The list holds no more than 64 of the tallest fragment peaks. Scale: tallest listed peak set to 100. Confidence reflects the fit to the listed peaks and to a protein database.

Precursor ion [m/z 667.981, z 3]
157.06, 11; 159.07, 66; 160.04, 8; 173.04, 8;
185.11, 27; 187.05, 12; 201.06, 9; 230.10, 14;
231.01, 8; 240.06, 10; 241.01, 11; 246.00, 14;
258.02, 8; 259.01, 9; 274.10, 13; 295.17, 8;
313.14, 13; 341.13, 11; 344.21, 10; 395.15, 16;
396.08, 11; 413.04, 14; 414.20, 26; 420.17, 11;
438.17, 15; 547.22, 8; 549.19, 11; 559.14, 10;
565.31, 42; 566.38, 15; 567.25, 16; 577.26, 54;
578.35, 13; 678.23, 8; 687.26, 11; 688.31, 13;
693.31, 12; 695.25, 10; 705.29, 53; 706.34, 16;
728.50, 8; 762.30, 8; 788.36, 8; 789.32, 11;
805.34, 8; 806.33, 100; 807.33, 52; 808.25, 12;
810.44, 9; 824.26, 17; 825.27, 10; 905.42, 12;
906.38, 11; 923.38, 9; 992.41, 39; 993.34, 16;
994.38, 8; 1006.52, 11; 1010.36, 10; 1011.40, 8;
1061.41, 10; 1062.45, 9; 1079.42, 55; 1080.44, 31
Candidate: GDK(+8.01)EEQEVSWTQYTQR(+10.01) (confidence 0.99)
Mods: a heavy SILAC label on K3 and a heavy SILAC label on R16 | Molecular formula: C72[13C]12H126N18[15N]6O32 | Monoisotopic mass: 2000.9195 Da | Matched intensity: 67% | Backbone bonds with an ion: 13 of 15 | Source protein: Rho GTPase-activating protein 4 (ARHGAP4, P98171) | Position in protein: 471-486 | Taxon: Homo sapiens | Measured neutral mass: 2000.921 Da | Stretches of unproven order: G1-D2, K3-E4
Identified fragments:
157.06,y2 2+
159.07,imm(W)
173.04,b2
185.11,y1
295.17,y2-H2O
313.14,y2
414.20,y3
420.17,b4-H2O
438.17,b4
549.19,b5-H2O
567.25,b5
577.26,y4
578.35,y4 iso1
678.23,b6-NH3
687.26,y5-H2O
688.31,y5-NH3
695.25,b6
705.29,y5
706.34,y5 iso1
788.36,y6-H2O
789.32,y6-NH3
806.33,y6
807.33,y6 iso1
824.26,b7
825.27,b7 iso1
923.38,b8
992.41,y7
993.34,y7 iso1
1010.36,b9
1011.40,b9 iso1
1079.42,y8
1080.44,y8 iso1

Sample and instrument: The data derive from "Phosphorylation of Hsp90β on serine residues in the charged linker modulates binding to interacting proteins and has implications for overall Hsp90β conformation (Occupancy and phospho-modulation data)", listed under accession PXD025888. Sample: Homo sapiens. The peptides were measured on Orbitrap Fusion. Fragment tolerance: 0.5 m/z.